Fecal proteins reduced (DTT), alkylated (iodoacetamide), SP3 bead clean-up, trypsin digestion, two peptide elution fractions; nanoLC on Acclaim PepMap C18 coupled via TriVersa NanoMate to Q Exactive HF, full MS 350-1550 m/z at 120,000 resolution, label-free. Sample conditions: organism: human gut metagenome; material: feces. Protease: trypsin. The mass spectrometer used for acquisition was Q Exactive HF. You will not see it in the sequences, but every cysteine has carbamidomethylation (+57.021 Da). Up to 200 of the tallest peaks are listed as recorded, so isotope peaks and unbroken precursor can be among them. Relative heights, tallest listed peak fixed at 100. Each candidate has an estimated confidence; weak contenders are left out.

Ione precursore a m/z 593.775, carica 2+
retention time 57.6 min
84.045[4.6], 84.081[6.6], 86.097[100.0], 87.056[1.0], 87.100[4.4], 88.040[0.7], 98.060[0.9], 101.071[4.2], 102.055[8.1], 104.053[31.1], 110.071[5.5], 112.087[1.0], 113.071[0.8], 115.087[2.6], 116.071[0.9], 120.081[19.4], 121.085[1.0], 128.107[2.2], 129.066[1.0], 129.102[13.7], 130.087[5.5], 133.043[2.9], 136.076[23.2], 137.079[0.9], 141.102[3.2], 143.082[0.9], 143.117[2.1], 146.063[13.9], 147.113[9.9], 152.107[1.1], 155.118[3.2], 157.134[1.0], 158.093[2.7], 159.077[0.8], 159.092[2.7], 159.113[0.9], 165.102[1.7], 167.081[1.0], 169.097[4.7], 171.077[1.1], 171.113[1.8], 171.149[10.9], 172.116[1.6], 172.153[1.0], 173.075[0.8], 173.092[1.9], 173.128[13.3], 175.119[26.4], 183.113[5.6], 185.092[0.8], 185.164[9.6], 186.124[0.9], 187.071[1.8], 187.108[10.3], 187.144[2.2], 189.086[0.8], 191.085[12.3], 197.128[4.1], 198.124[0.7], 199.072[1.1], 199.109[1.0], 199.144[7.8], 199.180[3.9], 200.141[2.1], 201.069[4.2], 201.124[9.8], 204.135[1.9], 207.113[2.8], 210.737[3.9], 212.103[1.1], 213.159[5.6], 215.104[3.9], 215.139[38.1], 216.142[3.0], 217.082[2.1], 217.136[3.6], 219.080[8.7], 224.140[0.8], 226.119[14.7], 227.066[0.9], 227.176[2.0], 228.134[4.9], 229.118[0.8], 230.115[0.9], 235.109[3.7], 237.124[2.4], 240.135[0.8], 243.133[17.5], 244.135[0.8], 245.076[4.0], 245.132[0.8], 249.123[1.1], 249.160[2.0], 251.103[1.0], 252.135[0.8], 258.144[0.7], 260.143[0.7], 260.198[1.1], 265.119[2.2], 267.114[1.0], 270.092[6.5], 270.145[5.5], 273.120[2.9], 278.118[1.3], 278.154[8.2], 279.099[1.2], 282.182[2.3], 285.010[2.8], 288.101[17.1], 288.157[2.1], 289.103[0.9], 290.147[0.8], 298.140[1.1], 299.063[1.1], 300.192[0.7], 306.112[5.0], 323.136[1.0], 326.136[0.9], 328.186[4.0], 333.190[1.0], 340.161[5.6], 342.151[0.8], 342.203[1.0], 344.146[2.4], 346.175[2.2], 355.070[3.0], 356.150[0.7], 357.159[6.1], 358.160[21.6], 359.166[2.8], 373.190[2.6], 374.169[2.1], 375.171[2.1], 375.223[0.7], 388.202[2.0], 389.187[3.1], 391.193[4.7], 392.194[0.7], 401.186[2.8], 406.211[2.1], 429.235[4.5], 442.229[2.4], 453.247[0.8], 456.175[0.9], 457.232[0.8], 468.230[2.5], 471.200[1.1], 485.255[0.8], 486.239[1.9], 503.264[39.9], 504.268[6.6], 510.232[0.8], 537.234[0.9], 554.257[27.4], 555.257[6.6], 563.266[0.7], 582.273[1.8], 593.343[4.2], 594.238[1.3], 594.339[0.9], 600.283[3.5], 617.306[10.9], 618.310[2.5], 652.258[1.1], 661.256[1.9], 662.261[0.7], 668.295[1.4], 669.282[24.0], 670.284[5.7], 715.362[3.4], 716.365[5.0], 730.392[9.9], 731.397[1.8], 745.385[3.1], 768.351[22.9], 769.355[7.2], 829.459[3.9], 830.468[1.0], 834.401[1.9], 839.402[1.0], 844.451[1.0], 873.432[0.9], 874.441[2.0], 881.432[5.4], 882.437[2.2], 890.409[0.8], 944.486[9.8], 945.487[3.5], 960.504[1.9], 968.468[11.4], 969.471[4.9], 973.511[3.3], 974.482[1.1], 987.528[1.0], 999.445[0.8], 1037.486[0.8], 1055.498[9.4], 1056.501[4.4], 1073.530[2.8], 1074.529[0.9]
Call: MSSLVDYTDR
How sure: firm, 99%
Mods: none; Calculated monoisotopic mass: 1185.5336 Da; Intensity explained: 48%; Bonds covered: 9 of 9; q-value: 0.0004; Residues the ladder does not order: none
Annotated peaks: 175.119 is y(1), 290.147 is y(2), 391.193 is y(3), 554.257 is y(4), 669.282 is y(5), 768.351 is y(6), 881.432 is y(7), 968.468 is y(8), 1055.498 is y(9), 219.080 is b(2), 306.112 is b(3), 158.093 is y(1)-17, 273.120 is y(2)-17, 374.169 is y(3)-17, 537.234 is y(4)-17, 652.258 is y(5)-17, 326.136 is y(5)-18(2+), 1037.486 is y(9)-18, 201.069 is b(2)-18, 288.101 is b(3)-18, 401.186 is b(4)-18, 191.085 is a(2), 278.118 is a(3), 173.128 is int. SL-28, 183.113 is int. SL-18, 185.164 is int. LV-28, 187.108 is int. VD-28, 189.086 is int. TD-28, 199.072 is int. TD-18, 201.124 is int. SL, 213.159 is int. LV, 215.104 is int. VD, 217.082 is int. TD, 237.124 is int. YT-28, 251.103 is int. DY-28, 265.119 is int. YT, 270.145 is int. SSL-18, 279.099 is int. DY, 282.182 is int. SLV-18, 288.157 is int. SSL, 300.192 is int. SLV, 328.186 is int. LVD, 86.097 is immonium L/I, 88.040 is immonium D, 104.053 is immonium M, 112.087 is immonium R-17, 136.076 is immonium Y, 87.100 is immonium L/I 13C, 137.079 is immonium Y 13C, 289.103 is b(3)-18 13C, 392.194 is y(3) 13C, 555.257 is y(4) 13C, 670.284 is y(5) 13C, 769.355 is y(6) 13C, 882.437 is y(7) 13C, 969.471 is y(8) 13C, 1056.501 is y(9) 13C